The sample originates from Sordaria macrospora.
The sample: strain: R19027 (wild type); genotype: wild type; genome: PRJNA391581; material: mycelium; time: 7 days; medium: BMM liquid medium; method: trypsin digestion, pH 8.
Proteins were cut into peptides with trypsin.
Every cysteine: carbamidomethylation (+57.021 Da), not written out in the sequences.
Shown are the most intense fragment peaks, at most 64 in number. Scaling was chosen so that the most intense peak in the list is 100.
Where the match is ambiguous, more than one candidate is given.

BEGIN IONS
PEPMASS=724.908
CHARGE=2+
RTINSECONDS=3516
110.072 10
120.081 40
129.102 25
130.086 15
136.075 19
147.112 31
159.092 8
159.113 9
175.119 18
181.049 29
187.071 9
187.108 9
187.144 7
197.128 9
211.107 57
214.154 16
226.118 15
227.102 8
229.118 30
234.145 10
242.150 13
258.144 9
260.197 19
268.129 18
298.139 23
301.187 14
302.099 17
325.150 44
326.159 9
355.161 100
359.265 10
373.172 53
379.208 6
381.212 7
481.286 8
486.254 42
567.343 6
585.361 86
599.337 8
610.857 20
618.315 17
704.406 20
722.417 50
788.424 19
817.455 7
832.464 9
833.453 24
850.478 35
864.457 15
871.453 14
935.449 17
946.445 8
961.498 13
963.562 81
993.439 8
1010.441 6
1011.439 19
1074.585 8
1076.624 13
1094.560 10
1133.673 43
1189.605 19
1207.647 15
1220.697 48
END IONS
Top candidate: (+42.01)-SVSGIIQHPEVLK
Estimated probability: 99%
Modifications: acetylation on the N-terminus; Chemical formula: C65H109N17O20; Matched intensity: 69%; Bond coverage: 11 of 12; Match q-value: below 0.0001; Precursor neutral mass: 1447.801 Da; Residues whose order the peaks leave open: S1-V2
Marked peaks: {"110.072": "H immonium", "129.102": "y1-H2O+", "130.086": "y1-NH3+", "147.112": "y1+", "159.113": "VS-CO internal", "187.108": "VS internal", "211.107": "b2-H2O+", "214.154": "IQ-CO internal", "227.102": "PE internal", "229.118": "b2+", "242.150": "IQ internal", "258.144": "SGI internal", "260.197": "y2+", "298.139": "b3-H2O+", "355.161": "b4-H2O+", "359.265": "y3+", "373.172": "b4+", "379.208": "IQH internal", "486.254": "b5+", "567.343": "y10++", "585.361": "y5+", "599.337": "b6+", "610.857": "y11++", "704.406": "y6-H2O+", "722.417": "y6+", "832.464": "y7-H2O+", "833.453": "y7-NH3+", "850.478": "y7+", "864.457": "b8+", "961.498": "b9+", "963.562": "y8+", "1133.673": "y10+", "1189.605": "b11+", "1220.697": "y11+"}